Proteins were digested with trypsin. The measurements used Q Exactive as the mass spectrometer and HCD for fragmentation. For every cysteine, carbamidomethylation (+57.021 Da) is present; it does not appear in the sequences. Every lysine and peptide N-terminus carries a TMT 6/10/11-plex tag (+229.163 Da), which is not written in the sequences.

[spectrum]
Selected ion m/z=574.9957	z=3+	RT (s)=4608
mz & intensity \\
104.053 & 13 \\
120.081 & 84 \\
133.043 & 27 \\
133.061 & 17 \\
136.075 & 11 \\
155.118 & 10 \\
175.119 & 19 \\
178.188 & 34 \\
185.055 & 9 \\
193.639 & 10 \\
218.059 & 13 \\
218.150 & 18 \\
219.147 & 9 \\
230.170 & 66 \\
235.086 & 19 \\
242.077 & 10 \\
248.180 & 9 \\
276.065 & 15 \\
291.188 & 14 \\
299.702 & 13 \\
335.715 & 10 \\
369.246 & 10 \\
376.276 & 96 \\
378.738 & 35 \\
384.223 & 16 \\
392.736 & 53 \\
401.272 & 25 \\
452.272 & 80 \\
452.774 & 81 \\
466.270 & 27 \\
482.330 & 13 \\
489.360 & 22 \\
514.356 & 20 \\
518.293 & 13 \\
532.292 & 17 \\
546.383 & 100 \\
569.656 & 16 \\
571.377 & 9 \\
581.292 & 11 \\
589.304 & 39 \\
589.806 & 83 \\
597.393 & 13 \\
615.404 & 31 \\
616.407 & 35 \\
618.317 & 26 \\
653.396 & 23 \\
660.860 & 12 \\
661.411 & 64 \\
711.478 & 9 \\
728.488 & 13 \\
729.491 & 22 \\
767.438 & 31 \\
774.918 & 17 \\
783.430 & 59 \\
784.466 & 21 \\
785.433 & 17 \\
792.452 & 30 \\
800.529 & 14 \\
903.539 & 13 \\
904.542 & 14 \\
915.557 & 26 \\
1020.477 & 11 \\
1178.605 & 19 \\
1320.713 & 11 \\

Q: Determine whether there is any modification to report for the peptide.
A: No, none.

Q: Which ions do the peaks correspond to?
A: y1 = 376.276 | y2 = 489.360 | y3 = 546.383 | y4 = 661.411 | y5 = 792.452 | b1²⁺ = 193.639 | b4²⁺ = 335.715 | b5 = 784.466 | b5²⁺ = 392.736 | b6²⁺ = 466.270 | b8²⁺ = 589.304 | b2-NH3 = 482.330 | b4-NH3 = 653.396 | b5-NH3 = 767.438 | b5-NH3²⁺ = 384.223 | imm M = 104.053 | imm F = 120.081 | whole tag = 230.170

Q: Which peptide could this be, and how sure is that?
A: RIGNNFMDGLK, firm

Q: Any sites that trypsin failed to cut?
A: No cut occurred after R1, so the count is 1.